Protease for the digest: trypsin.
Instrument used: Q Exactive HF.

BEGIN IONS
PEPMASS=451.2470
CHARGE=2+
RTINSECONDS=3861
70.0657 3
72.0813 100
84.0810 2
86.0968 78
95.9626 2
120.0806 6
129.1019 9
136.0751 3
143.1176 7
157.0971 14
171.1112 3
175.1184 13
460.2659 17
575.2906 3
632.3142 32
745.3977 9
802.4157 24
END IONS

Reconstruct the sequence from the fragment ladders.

Precursor record: m/z 451.2470 | charge 2+ | neutral mass 900.479 Da.

y-ion ladder, read starting at the C-terminus, from H2O plus a proton (19.018):
y1 175.1184: +156.1006 = R
y3 460.2659: +285.1475 = a gap that fits E + R, or V + W (order open)
y4 575.2906: +115.0247 = D
y5 632.3142: +57.0236 = G
y6 745.3977: +113.0835 = L/I
y7 802.4157: +57.0180 = G
Intact peptide (MH+) less the final y ion: 99.07 = V

These singly charged ions give only part of the sequence: VGLGD{285.1475}R. L is written for L/I.

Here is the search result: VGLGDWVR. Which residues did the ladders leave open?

Gap 285.1475 -> WV (285.148)
Total: 900.482 Da calculated, 900.479 Da from the precursor.

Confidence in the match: firm
Peak assignments: 72.0813: imm. V, 86.0968: imm. L/I, 632.3142: y5, 802.4157: y7, 460.2659: y3, 157.0971: b2, 175.1184: y1, 129.1019: a2, 745.3977: y6, 143.1176: int. GL-CO, 171.1112: int. GL, 575.2906: y4